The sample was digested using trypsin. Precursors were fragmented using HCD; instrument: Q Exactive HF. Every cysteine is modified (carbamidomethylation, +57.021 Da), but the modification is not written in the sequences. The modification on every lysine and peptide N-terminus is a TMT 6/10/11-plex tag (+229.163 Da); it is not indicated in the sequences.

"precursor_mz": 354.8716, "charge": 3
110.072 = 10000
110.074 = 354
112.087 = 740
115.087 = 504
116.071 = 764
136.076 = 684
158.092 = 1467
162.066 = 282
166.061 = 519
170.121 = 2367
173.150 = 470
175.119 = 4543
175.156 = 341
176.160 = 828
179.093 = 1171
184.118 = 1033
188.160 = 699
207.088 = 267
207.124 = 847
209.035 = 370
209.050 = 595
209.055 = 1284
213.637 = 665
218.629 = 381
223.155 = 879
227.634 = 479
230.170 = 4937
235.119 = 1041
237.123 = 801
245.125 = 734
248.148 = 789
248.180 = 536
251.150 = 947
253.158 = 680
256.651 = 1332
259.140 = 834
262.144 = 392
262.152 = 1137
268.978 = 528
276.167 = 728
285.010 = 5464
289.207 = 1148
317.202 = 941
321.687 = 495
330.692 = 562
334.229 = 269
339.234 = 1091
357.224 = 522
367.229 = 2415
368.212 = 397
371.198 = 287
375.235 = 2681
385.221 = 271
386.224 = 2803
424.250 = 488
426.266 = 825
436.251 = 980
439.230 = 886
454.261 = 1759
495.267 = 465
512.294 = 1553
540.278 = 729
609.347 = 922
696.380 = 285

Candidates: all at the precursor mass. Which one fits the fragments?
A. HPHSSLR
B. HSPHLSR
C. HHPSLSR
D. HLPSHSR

Candidate B. b and y ions matched to peaks: 5 for A, 11 for B, 6 for C and 5 for D.

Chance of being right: 99%
Annotation:
mz,ion
110.072,H immonium
112.087,R-NH3 immonium
158.092,y1-NH3
175.119,y1
184.118,b1^2
207.124,internal PH-CO
218.629,b2-H2O^2
223.155,internal HL-CO
227.634,b2^2
230.170,tag ion
235.119,internal PH
245.125,y2-NH3
251.150,internal HL
256.651,y4^2
262.152,y2
339.234,a1
357.224,y3-H2O
367.229,b1
375.235,y3
426.266,a2
436.251,b2-H2O
454.261,b2
495.267,y4-NH3
512.294,y4
609.347,y5
696.380,y6